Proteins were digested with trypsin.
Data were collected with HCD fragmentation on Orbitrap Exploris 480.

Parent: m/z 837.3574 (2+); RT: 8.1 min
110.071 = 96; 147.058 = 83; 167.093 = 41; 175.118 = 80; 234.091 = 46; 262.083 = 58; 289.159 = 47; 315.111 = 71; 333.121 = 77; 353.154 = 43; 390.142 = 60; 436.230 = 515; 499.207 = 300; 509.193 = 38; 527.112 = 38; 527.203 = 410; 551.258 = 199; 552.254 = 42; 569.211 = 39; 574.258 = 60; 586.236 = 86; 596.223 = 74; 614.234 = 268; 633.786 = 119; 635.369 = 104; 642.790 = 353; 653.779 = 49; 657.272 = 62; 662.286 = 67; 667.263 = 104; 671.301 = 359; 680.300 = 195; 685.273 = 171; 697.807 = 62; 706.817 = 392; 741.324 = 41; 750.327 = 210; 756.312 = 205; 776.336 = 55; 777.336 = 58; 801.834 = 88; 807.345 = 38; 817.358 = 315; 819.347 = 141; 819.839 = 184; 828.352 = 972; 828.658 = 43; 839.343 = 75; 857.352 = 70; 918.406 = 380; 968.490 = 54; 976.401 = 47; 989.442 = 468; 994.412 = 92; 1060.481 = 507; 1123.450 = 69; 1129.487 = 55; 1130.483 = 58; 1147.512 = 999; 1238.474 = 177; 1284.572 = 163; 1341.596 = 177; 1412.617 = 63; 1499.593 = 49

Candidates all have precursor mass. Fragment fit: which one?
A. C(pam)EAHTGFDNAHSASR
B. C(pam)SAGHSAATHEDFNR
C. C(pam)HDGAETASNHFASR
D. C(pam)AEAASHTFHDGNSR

Best fit: B

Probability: 90%
Assigned peaks:
110.071 immonium H
147.058 a1
175.118 y1
234.091 a2
262.083 b2
289.159 y2
315.111 b3-H2O
333.121 b3
353.154 int(SAGH)
390.142 b4
436.230 y3
499.207 a5
509.193 b5-H2O
527.203 b5
551.258 y4
574.258 y10^2+
586.236 a6
596.223 b6-H2O
614.234 b6
633.786 y11-H2O^2+
642.790 y11^2+
657.272 a7
662.286 y5-H2O
667.263 b7-H2O
671.301 y12^2+
680.300 y5
685.273 b7
697.807 y13-H2O^2+
706.817 y13^2+
741.324 y14-H2O^2+
750.327 y14^2+
756.312 b8
817.358 y6
828.352 prec-H2O^2+
839.343 b9-H2O
857.352 b9
918.406 y7
976.401 b10-H2O
989.442 y8
994.412 b10
1060.481 y9
1123.450 b11
1129.487 y10-H2O
1130.483 y10-NH3
1147.512 y10
1238.474 b12
1284.572 y11
1341.596 y12
1412.617 y13
1499.593 b14